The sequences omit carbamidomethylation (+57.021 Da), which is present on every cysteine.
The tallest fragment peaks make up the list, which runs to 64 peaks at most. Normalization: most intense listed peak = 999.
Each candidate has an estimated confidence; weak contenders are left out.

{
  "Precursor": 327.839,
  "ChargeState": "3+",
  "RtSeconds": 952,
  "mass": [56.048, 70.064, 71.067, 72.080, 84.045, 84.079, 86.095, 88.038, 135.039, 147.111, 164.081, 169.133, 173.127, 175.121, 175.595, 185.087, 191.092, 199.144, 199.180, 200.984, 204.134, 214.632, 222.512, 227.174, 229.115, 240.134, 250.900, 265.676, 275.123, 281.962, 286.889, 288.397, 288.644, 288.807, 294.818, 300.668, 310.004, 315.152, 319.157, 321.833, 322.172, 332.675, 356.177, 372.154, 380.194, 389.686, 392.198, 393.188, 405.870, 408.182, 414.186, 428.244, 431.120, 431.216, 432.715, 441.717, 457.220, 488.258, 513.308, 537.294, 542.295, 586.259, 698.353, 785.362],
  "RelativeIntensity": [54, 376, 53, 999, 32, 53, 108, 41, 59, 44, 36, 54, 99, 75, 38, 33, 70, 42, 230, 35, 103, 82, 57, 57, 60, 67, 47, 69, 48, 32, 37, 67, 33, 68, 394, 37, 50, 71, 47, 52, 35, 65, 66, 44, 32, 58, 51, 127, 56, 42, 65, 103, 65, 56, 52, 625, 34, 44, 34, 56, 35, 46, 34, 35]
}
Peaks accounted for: P immonium = 70.064, P immonium isotope = 71.067, V immonium = 72.080, E-H2O immonium = 84.045, K-NH3 immonium = 84.079, L/I immonium = 86.095, D immonium = 88.038, y1 = 147.111, a2 = 169.133, y2 = 204.134, y3 = 319.157, parent-H2O+++ = 321.833, b7++ = 389.686, y7++ = 393.188, y8-H2O++ = 432.715, y8++ = 441.717, y6 = 698.353, y7 = 785.362
Peptide call: VPSLEHDGK
Match confidence: 0.95
Runners-up: nothing close
Calculated mass: 980.4927 Da | Matched intensity: 49% | Cleavages seen: 6 of 8 | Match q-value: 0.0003 | Observed mass: 980.495 Da | Order not fixed by the main ion series: L4-H6

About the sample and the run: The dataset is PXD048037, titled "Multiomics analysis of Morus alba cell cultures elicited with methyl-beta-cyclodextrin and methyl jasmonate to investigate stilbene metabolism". The specimen is from Morus alba. Morus alba cell suspension cultures were elicited with methyl-beta-cyclodextrin plus methyl jasmonate to study stilbene biosynthesis. Elicited and control cultures were sampled over a time course, and label-free proteomics was run at 24, 48 and 72 hours alongside RNA-seq used to reannotate the genome. The sample: material: suspension culture cells; extract: total protein, phenol extraction, tryptic digest. The proteins underwent trypsin digestion. Acquisition details: instrument 6550 iFunnel Q-TOF LC/MS, fragmentation CID.